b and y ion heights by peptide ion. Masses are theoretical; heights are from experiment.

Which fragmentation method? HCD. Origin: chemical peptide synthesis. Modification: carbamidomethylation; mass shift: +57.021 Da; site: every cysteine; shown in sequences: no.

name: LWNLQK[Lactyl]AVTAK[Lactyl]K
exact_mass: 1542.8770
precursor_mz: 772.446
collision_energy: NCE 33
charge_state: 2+
| M/Z | height | ion |
| :--- | :--- | :--- |
| 1244.72 | 0.99 | y10 |
| 1130.68 | 0.42 | y9 |
| 1017.59 | 0.61 | y8 |
| 889.54 | 0.73 | y7 |
| 689.42 | 0.70 | y6 |
| 618.38 | 0.28 | y5 |
| 527.30 | 0.17 | b4 |
| 519.31 | 0.51 | y4 |
| 509.30 | 0.14 | y8++ |
| 418.27 | 0.24 | y3 |
| 414.21 | 1.00 | b3 |
| 347.23 | 0.57 | y2 |
| 300.17 | 0.76 | b2 |
| 147.11 | 0.27 | y1 |

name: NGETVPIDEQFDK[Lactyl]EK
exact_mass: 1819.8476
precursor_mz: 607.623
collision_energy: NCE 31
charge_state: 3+
| M/Z | height | ion |
| :--- | :--- | :--- |
| 1320.63 | 0.08 | y10 |
| 1223.58 | 0.05 | y9 |
| 1110.49 | 0.19 | y8 |
| 995.47 | 0.27 | y7 |
| 866.43 | 0.23 | y6 |
| 773.36 | 0.03 | b13++ |
| 738.37 | 0.77 | y5 |
| 711.37 | 0.12 | b7 |
| 660.82 | 0.34 | y10++ |
| 591.30 | 1.00 | y4 |
| 501.23 | 0.20 | b5 |
| 476.27 | 0.26 | y3 |
| 369.69 | 0.10 | y5++ |
| 276.16 | 0.24 | y2 |
| 172.07 | 0.24 | b2 |
| 147.11 | 0.53 | y1 |

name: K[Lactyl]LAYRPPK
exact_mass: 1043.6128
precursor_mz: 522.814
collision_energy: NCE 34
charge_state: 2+
| M/Z | height | ion |
| :--- | :--- | :--- |
| 844.50 | 0.30 | y7 |
| 731.42 | 1.00 | y6 |
| 704.41 | 0.07 | b5 |
| 660.38 | 0.17 | y5 |
| 548.31 | 0.02 | b4 |
| 497.32 | 0.06 | y4 |
| 401.23 | 0.02 | b6++ |
| 385.24 | 0.14 | b3 |
| 341.22 | 0.12 | y3 |
| 314.21 | 0.11 | b2 |
| 244.17 | 0.04 | y2 |
| 147.11 | 0.06 | y1 |

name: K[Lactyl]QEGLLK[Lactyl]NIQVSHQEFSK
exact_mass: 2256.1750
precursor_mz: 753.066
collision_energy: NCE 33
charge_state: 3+
| M/Z | height | ion |
| :--- | :--- | :--- |
| 1516.78 | 0.22 | y12 |
| 1316.66 | 0.65 | y11 |
| 1202.62 | 0.35 | y10 |
| 1089.53 | 0.71 | y9 |
| 1055.57 | 0.31 | b8 |
| 1029.04 | 0.07 | y17++ |
| 965.01 | 0.53 | y16++ |
| 961.47 | 0.65 | y8 |
| 941.53 | 0.14 | b7 |
| 900.49 | 0.25 | y15++ |
| 862.41 | 1.00 | y7 |
| 815.43 | 0.13 | y13++ |
| 775.37 | 0.31 | y6 |
| 758.89 | 0.23 | y12++ |
| 741.41 | 0.35 | b6 |
| 658.83 | 0.15 | y11++ |
| 638.31 | 0.24 | y5 |
| 628.33 | 0.22 | b5 |
| 601.81 | 0.07 | y10++ |
| 545.27 | 0.05 | y9++ |
| 515.25 | 0.09 | b4 |
| 510.26 | 0.18 | y4 |
| 481.24 | 0.06 | y8++ |
| 471.27 | 0.13 | b7++ |
| 458.22 | 0.24 | b3 |
| 431.71 | 0.08 | y7++ |
| 388.19 | 0.08 | y6++ |
| 381.21 | 0.30 | y3 |
| 329.18 | 0.88 | b2 |
| 234.14 | 0.99 | y2 |
| 147.11 | 0.57 | y1 |

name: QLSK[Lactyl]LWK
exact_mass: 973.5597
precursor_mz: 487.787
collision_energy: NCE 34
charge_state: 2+
| M/Z | height | ion |
| :--- | :--- | :--- |
| 828.46 | 0.38 | b6 |
| 642.38 | 0.09 | b5 |
| 529.30 | 0.31 | b4 |
| 446.28 | 0.14 | y3 |
| 329.18 | 0.06 | b3 |
| 242.15 | 0.23 | b2 |
| 147.11 | 1.00 | y1 |

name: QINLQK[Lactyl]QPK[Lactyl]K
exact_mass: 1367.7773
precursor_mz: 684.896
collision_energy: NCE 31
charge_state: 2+
| M/Z | height | ion |
| :--- | :--- | :--- |
| 1240.73 | 0.01 | y9 |
| 1127.64 | 0.35 | y8 |
| 1022.56 | 0.02 | b8 |
| 1013.60 | 0.08 | y7 |
| 925.51 | 0.02 | b7 |
| 900.51 | 0.23 | y6 |
| 797.45 | 0.01 | b6 |
| 772.46 | 0.30 | y5 |
| 620.87 | 0.03 | y9++ |
| 597.34 | 0.02 | b5 |
| 572.34 | 0.15 | y4 |
| 507.30 | 0.04 | y7++ |
| 469.28 | 0.03 | b4 |
| 450.76 | 0.02 | y6++ |
| 444.28 | 1.00 | y3 |
| 356.19 | 0.15 | b3 |
| 347.23 | 0.12 | y2 |
| 242.15 | 0.21 | b2 |
| 147.11 | 0.26 | y1 |

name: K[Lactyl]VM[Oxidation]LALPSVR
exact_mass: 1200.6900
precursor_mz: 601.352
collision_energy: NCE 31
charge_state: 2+
| M/Z | height | ion |
| :--- | :--- | :--- |
| 1001.58 | 0.13 | y9 |
| 928.52 | 0.01 | b8 |
| 902.51 | 1.00 | y8 |
| 755.48 | 0.65 | y7 |
| 744.43 | 0.08 | b6 |
| 642.39 | 0.74 | y6 |
| 631.35 | 0.13 | b5 |
| 571.36 | 0.51 | y5 |
| 560.31 | 0.09 | b4 |
| 501.29 | 0.07 | y9++ |
| 458.27 | 0.95 | y4 |
| 451.76 | 0.06 | y8++ |
| 447.23 | 0.45 | b3 |
| 361.22 | 0.13 | y3 |
| 300.19 | 0.62 | b2 |
| 274.19 | 0.04 | y2 |
| 175.12 | 0.64 | y1 |

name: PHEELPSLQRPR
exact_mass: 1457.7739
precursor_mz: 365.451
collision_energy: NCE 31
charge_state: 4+
| M/Z | height | ion |
| :--- | :--- | :--- |
| 756.45 | 0.02 | y6 |
| 669.42 | 0.01 | y5 |
| 612.84 | 0.01 | y10++ |
| 606.29 | 0.04 | b5 |
| 556.33 | 0.01 | y4 |
| 548.32 | 0.01 | y9++ |
| 493.20 | 0.38 | b4 |
| 483.80 | 0.01 | y8++ |
| 454.58 | 0.01 | y11+++ |
| 427.25 | 1.00 | y7++ |
| 378.73 | 0.28 | y6++ |
| 365.88 | 0.03 | y9+++ |
| 364.16 | 0.08 | b3 |
| 352.17 | 0.01 | b6++ |
| 335.21 | 0.06 | y5++ |
| 322.87 | 0.01 | y8+++ |
| 303.65 | 0.01 | b5++ |
| 285.17 | 0.15 | y7+++ |
| 278.67 | 0.01 | y4++ |
| 272.17 | 0.06 | y2 |
| 247.11 | 0.05 | b4++ |
| 235.12 | 0.21 | b2 |
| 214.64 | 0.01 | y3++ |
| 175.12 | 0.08 | y1 |

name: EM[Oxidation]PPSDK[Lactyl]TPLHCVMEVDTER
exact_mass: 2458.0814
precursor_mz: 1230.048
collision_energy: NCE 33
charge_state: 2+
| M/Z | height | ion |
| :--- | :--- | :--- |
| 978.46 | 0.37 | y8 |
| 879.39 | 0.51 | y7 |
| 748.35 | 0.19 | y6 |
| 619.30 | 0.32 | y5 |
| 520.24 | 0.33 | y4 |
| 405.21 | 1.00 | y3 |
| 277.09 | 0.25 | b2 |
| 175.12 | 0.64 | y1 |

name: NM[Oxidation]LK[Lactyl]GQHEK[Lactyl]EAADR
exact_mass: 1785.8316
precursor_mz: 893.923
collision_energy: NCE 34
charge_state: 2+
| M/Z | height | ion |
| :--- | :--- | :--- |
| 1525.76 | 0.22 | y12 |
| 1412.68 | 0.48 | y11 |
| 1212.56 | 1.00 | y10 |
| 1027.48 | 0.48 | y8 |
| 890.42 | 0.27 | y7 |
| 763.38 | 0.26 | y12++ |
| 761.38 | 0.25 | y6 |
| 706.84 | 0.19 | y11++ |
| 575.29 | 0.10 | b4 |
| 561.26 | 0.21 | y5 |
| 432.22 | 0.15 | y4 |
| 375.17 | 0.23 | b3 |
| 262.09 | 0.71 | b2 |
| 175.12 | 0.87 | y1 |

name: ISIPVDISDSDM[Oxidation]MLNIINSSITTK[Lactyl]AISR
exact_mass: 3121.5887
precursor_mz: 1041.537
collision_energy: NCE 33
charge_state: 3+
| M/Z | height | ion |
| :--- | :--- | :--- |
| 1760.84 | 0.01 | b16 |
| 1702.97 | 0.03 | y15 |
| 1647.76 | 0.02 | b15 |
| 1589.89 | 0.15 | y14 |
| 1533.72 | 0.02 | b14 |
| 1475.84 | 0.09 | y13 |
| 1420.63 | 0.05 | b13 |
| 1362.76 | 0.66 | y12 |
| 1289.59 | 0.08 | b12 |
| 1249.67 | 1.00 | y11 |
| 1142.56 | 0.05 | b11 |
| 1135.63 | 0.43 | y10 |
| 1048.60 | 0.36 | y9 |
| 961.57 | 0.31 | y8 |
| 940.50 | 0.02 | b9 |
| 848.48 | 0.71 | y7 |
| 747.44 | 0.21 | y6 |
| 738.44 | 0.04 | b7 |
| 646.39 | 0.14 | y5 |
| 625.36 | 0.07 | b6 |
| 510.33 | 0.04 | b5 |
| 446.27 | 0.22 | y4 |
| 411.26 | 0.02 | b4 |
| 375.24 | 0.12 | y3 |
| 314.21 | 0.03 | b3 |
| 262.15 | 0.26 | y2 |
| 201.12 | 0.13 | b2 |
| 175.12 | 0.17 | y1 |

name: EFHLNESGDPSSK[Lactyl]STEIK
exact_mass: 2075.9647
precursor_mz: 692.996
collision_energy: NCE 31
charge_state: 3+
| M/Z | height | ion |
| :--- | :--- | :--- |
| 1300.54 | 0.03 | b12 |
| 1220.60 | 0.05 | y11 |
| 1213.51 | 0.05 | b11 |
| 1126.48 | 0.01 | b10 |
| 1048.55 | 0.43 | y9 |
| 1029.43 | 0.60 | b9 |
| 951.50 | 0.43 | y8 |
| 914.40 | 0.07 | b8 |
| 900.93 | 0.06 | y16++ |
| 864.47 | 0.41 | y7 |
| 857.38 | 0.02 | b7 |
| 832.40 | 0.02 | y15++ |
| 777.44 | 0.28 | y6 |
| 770.35 | 0.13 | b6 |
| 718.84 | 0.06 | y13++ |
| 641.30 | 0.16 | b5 |
| 582.29 | 0.05 | y10++ |
| 577.32 | 0.23 | y5 |
| 527.26 | 0.37 | b4 |
| 524.78 | 0.98 | y9++ |
| 515.22 | 0.16 | b9++ |
| 490.29 | 0.25 | y4 |
| 432.74 | 0.08 | y7++ |
| 429.19 | 0.19 | b7++ |
| 414.18 | 0.24 | b3 |
| 389.24 | 0.13 | y3 |
| 321.16 | 0.03 | b5++ |
| 289.16 | 0.08 | y5++ |
| 264.13 | 0.02 | b4++ |
| 260.20 | 0.36 | y2 |
| 147.11 | 1.00 | y1 |

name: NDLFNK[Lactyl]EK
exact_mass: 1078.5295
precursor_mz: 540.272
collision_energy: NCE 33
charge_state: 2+
| M/Z | height | ion |
| :--- | :--- | :--- |
| 965.49 | 0.11 | y7 |
| 933.43 | 0.02 | b7 |
| 850.47 | 0.42 | y6 |
| 737.38 | 1.00 | y5 |
| 590.31 | 0.56 | y4 |
| 490.23 | 0.02 | b4 |
| 476.27 | 0.28 | y3 |
| 369.20 | 0.02 | y5++ |
| 343.16 | 0.29 | b3 |
| 276.16 | 0.09 | y2 |
| 230.08 | 0.62 | b2 |
| 147.11 | 0.16 | y1 |

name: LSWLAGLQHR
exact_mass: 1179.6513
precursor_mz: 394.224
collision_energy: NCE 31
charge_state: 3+
| M/Z | height | ion |
| :--- | :--- | :--- |
| 794.46 | 0.46 | y7 |
| 681.38 | 1.00 | y6 |
| 628.35 | 0.02 | b6 |
| 610.34 | 0.46 | y5 |
| 553.32 | 0.05 | y4 |
| 534.29 | 0.08 | y9++ |
| 490.77 | 0.16 | y8++ |
| 440.24 | 0.22 | y3 |
| 397.74 | 0.35 | y7++ |
| 387.20 | 0.05 | b3 |
| 341.19 | 0.21 | y6++ |
| 312.18 | 0.13 | y2 |
| 305.67 | 0.16 | y5++ |
| 277.16 | 0.04 | y4++ |
| 220.62 | 0.01 | y3++ |
| 201.12 | 0.18 | b2 |
| 175.12 | 0.31 | y1 |
| 156.59 | 0.01 | y2++ |